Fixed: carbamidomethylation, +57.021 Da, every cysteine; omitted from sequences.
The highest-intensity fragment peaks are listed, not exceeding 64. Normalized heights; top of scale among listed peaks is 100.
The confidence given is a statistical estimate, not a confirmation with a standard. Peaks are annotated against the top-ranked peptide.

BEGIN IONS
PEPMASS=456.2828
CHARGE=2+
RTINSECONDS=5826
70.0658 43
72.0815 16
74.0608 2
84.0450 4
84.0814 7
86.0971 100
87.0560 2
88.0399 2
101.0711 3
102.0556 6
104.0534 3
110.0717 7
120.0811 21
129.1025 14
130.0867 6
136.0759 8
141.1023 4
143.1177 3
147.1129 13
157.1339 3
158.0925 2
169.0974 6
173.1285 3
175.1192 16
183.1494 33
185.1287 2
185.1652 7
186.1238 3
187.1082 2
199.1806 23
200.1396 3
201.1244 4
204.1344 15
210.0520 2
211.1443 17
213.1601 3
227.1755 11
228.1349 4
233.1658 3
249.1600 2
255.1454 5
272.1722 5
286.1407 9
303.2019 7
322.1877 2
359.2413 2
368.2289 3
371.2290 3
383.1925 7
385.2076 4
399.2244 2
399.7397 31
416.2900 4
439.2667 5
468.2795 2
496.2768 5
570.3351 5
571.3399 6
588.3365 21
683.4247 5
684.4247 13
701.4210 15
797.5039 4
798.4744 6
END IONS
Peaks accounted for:
147.1129 → y1 +K
204.1344 → y2 +G
303.2019 → y3 +V
416.2900 → y4 +I
588.3365 → y6 +GD
701.4210 → y7 +L
798.4744 → y8 +P
399.7397 → y8²⁺
211.1443 → b2 +LP
496.2768 → b5 +LGD
129.1025 → y1-H2O
130.0867 → y1-NH3
186.1238 → y2-H2O
187.1082 → y2-NH3
183.1494 → a2
468.2795 → a5
185.1652 → internal IV-CO
213.1601 → internal IV
286.1407 → internal LGD
383.1925 → internal PLGD
385.2076 → internal GDIV
399.2244 → internal LGDI
70.0658 → imm. P
72.0815 → imm. V
84.0814 → imm. K-NH3
86.0971 → imm. L/I
88.0399 → imm. D
Sequence: LPLGDIVGK
Estimated probability: 0.99
Also possible: none
Modifications: none
Elemental formula: C42H74N10O12
Calculated monoisotopic mass: 910.5488 Da
Share of listed intensity explained: 66%
Bonds covered: 7 of 8
Order not shown by the fragments: G4-D5

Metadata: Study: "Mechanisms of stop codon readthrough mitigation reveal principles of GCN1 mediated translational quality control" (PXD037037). Species listed for the study: Caenorhabditis elegans and Homo sapiens. Proteolytic enzyme: trypsin. Measured on Q Exactive HF (HCD).